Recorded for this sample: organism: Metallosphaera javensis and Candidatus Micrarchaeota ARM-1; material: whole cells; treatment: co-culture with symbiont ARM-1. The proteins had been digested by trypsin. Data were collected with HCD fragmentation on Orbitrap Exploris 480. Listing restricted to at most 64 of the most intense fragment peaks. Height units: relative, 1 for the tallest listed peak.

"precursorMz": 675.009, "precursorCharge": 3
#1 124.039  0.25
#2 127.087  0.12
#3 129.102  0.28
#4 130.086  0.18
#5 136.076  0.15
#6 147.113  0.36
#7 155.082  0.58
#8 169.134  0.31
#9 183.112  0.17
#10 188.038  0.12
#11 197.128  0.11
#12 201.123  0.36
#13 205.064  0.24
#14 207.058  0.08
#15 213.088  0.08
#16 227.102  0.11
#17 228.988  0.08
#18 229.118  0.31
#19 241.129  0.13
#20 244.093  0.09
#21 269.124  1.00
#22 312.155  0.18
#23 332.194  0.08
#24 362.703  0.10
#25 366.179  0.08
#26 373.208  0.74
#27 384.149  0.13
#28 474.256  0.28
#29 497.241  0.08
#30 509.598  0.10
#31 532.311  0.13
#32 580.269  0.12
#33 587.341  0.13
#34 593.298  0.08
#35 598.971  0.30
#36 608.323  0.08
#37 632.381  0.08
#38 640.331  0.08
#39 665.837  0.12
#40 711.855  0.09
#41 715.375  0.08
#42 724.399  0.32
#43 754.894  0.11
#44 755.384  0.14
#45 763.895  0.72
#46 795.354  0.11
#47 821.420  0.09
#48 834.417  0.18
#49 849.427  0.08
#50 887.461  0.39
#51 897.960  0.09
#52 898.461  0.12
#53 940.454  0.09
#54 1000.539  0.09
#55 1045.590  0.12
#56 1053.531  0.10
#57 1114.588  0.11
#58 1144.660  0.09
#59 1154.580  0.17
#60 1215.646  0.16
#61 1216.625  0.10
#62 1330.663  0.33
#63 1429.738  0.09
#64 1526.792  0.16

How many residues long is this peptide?
The peptide has 18 residues.

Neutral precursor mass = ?
2022.005 Da, calculated as (m/z − 1.00728) × 3.

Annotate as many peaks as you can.
ion	m/z
y1 +K	147.113
y3 +PE	373.208
y4 +T	474.256
y5 +L	587.341
y6 +H	724.399
y6++	362.703
y7 +Y	887.461
y8 +I	1000.539
y9 +N	1114.588
y10 +T	1215.646
y10++	608.323
y11 +D	1330.663
y11++	665.837
y12 +V	1429.738
y12++	715.375
y13 +P	1526.792
y13++	763.895
y15++ +GN	849.427
y16++ +P	897.960
y16+++	598.971
b2 +ID	229.118
b5 +PGN	497.241
y1-H2O	129.102
y1-NH3	130.086
y13-H2O++	754.894
y13-NH3++	755.384
a2	201.123
int. PG-CO	127.087
int. PG	155.082
int. PV-CO	169.134
int. PV	197.128
int. DP	213.088
int. PE	227.102
int. PGN	269.124
int. PVD	312.155
int. PGNP	366.179
int. DPGN	384.149
int. PGNPVD	580.269
int. PVDTNI	640.331
immonium Y	136.076
y16++ M+1	898.461

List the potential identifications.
{"IDPGNPVDTNIYHLTPEK": "very high, 99%"}